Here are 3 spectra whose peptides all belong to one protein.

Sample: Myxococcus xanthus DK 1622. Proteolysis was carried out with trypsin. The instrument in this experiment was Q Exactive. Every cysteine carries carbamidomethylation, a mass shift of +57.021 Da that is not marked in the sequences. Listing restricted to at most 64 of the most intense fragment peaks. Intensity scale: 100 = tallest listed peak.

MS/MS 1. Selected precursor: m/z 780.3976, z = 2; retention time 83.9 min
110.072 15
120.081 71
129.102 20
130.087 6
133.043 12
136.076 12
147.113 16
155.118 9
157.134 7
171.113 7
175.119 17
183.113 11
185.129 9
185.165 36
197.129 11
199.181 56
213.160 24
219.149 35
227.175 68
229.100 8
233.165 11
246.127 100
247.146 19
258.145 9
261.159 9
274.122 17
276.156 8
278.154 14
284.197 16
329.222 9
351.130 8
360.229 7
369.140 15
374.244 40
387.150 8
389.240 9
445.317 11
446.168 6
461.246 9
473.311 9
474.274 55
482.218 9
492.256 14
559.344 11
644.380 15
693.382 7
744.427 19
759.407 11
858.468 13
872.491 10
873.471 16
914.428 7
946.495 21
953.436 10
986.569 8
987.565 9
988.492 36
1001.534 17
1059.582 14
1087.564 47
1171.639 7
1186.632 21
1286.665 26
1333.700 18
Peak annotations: y(1) 147.113; y(2) 278.154; y(4) 474.274; y(6) 644.380; y(7) 759.407; y(8) 872.491; y(9) 1001.534; y(11) 1171.639; y(12) 1286.665; b(2) 274.122; b(4) 446.168; y(1)-18 129.102; y(1)-17 130.087; a(1) 133.043; a(2) 246.127
Peptide call: CLDGIELDGLPVMK [99%]
Further peaks fit a co-eluting peptide: LLFVVDEGQGLIEK [z=2] - b(2) 227.175; y(2) 276.156; b(3) 374.244; y(3) 389.240; b(4) 473.311; y(5) 559.344; y(7) 744.427; b(8) 873.471; y(9) 988.492; y(10) 1087.564; y(11) 1186.632; y(12) 1333.700

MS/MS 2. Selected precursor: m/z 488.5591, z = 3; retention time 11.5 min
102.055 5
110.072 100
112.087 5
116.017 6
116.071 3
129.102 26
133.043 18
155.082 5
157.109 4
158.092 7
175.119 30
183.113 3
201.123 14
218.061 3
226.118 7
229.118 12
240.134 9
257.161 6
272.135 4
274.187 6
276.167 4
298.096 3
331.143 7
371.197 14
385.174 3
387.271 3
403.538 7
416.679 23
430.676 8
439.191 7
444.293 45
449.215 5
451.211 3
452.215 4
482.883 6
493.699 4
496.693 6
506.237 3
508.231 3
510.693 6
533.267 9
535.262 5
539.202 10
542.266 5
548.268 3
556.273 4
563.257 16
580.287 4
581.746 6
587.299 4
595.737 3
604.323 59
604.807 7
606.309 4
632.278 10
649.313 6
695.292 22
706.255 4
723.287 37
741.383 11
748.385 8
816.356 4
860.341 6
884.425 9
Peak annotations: y(1) 175.119; y(2) 274.187; y(3) 387.271; y(4) 444.293; y(5) 604.323; y(6) 741.383; y(6)(2+) 371.197; y(7)(2+) 451.211; y(9)(2+) 508.231; b(3) 449.215; b(4) 506.237; b(5) 563.257; b(6) 723.287; b(7) 860.341; b(7)(2+) 430.676; b(8)(2+) 510.693; b(9)(2+) 539.202; y(1)-18 157.109; y(1)-17 158.092; y(2)-17 257.161; y(5)-17 587.299; b(6)-17 706.255; a(5) 535.262; a(6) 695.292; parent-17(3+) 482.883; internal GC 218.061; internal CH 298.096; internal CGL 331.143; immonium E 102.055; immonium H 110.072; immonium R-17 112.087; immonium C(cam) 133.043
Peptide call: RYEGGCHCGLVR [99%]

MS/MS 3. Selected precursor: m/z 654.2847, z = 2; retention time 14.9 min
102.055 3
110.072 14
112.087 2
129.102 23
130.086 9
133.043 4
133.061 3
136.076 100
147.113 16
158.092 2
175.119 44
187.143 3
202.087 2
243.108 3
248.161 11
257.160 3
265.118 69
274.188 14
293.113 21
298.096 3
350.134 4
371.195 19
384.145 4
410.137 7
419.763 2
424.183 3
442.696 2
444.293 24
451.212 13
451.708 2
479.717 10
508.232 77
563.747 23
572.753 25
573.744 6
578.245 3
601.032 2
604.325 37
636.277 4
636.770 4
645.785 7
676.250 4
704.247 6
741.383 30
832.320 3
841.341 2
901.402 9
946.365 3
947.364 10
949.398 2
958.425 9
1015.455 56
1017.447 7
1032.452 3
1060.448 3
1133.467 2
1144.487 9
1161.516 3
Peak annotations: y(1) 175.119; y(2) 274.188; y(4) 444.293; y(5) 604.325; y(6) 741.383; y(6)(2+) 371.195; y(7) 901.402; y(7)(2+) 451.212; y(8) 958.425; y(8)(2+) 479.717; y(9) 1015.455; y(9)(2+) 508.232; y(10) 1144.487; y(10)(2+) 572.753; b(2) 293.113; b(3) 350.134; b(6) 704.247; y(1)-17 158.092; y(2)-17 257.160; y(7)-17(2+) 442.696; y(10)-18(2+) 563.747; a(2) 265.118; a(6) 676.250; internal CH 298.096; immonium E 102.055; immonium H 110.072; immonium R-17 112.087; immonium C(cam) 133.043; immonium Y 136.076
Peptide call: YEGGCHCGLVR [99%]

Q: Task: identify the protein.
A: CENP-V/GFA domain-containing protein (MXAN_5977, Q1CZR1).

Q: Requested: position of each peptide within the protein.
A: RYEGGCHCGLVR (19-30), YEGGCHCGLVR (20-30), CLDGIELDGLPVMK (114-127).

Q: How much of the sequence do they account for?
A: 20% of the sequence (26 out of 133 residues).